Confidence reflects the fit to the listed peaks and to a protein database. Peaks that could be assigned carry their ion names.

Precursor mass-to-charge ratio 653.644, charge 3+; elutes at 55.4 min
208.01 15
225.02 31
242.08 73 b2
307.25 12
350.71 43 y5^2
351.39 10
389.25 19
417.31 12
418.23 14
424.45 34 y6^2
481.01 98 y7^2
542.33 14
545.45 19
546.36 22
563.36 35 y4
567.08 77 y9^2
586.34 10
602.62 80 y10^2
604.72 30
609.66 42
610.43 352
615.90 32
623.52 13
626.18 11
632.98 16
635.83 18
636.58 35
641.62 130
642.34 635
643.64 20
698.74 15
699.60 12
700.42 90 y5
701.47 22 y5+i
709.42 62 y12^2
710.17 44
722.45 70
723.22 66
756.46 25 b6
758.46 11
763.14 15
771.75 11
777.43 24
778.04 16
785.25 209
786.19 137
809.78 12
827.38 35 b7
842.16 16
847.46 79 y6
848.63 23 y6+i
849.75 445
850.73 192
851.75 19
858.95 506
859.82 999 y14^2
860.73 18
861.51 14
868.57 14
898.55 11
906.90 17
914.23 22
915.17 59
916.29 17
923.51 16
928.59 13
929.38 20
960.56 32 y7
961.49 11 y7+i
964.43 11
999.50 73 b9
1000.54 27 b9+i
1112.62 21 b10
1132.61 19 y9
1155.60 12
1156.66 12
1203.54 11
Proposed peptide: LQFH(+15.99)DVAGDIFHQQC(+57.02)K, 90%
PTMs: oxidation on H4 and carbamidomethylation on C15
Explained intensity: 35%
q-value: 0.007
Protein match: Glucose-6-phosphate 1-dehydrogenase (G6PD, P11413)
Position in protein: 371-386
Measured neutral mass: 1957.910 Da
Order not fixed by the main ion series: L1-Q2, F3-H4, D5-V6, G8-D9, Q13-K16

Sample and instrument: Material from Homo sapiens was analysed. Conditions of this sample: genotype: G6PD site-specific acetyl-lysine K89; extract: in-gel trypsin digest of G6PD band. Peptides were produced with trypsin as the protease. MS instrument: LTQ Orbitrap | fragmentation: CID. Low-resolution MS/MS; allow 0.5 m/z on fragment masses.